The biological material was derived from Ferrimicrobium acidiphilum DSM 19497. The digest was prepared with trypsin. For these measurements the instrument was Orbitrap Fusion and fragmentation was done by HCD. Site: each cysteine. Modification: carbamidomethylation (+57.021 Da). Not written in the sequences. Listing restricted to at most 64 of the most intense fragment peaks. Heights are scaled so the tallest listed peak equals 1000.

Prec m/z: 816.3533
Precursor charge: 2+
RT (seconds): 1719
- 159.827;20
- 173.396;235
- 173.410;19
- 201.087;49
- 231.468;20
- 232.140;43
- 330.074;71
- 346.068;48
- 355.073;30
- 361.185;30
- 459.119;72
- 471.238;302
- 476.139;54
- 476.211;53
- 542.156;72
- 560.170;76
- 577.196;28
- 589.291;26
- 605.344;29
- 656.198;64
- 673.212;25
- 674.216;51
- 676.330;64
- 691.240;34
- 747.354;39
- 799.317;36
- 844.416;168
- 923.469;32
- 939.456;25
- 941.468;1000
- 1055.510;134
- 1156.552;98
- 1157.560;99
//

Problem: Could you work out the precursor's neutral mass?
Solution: The m/z less the proton mass (1.00728), all multiplied by 2, is 1630.692 Da.

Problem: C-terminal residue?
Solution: R, that is, arginine.

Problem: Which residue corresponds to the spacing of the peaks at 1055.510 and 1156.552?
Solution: The spacing of 101.042 matches threonine (T), whose residue mass is 101.048.

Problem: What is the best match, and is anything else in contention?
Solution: CDAETNPPASIDEGR
Match probability: 99%

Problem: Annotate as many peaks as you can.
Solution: y9 941.47, y9(2+) 471.24, y8 844.42, y10 1055.51, y11 isotope 1157.56, y11 1156.55, y6 676.33, b4 476.14, y4 476.21, b6-NH3 674.22, int(AE) 201.09, y2 232.14, y7 747.35, b6 691.24, y9-H2O 923.47, y3 361.19, b5 577.20, y5 589.29, b6-H2O 673.21

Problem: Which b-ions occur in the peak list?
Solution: b4, b5 and b6.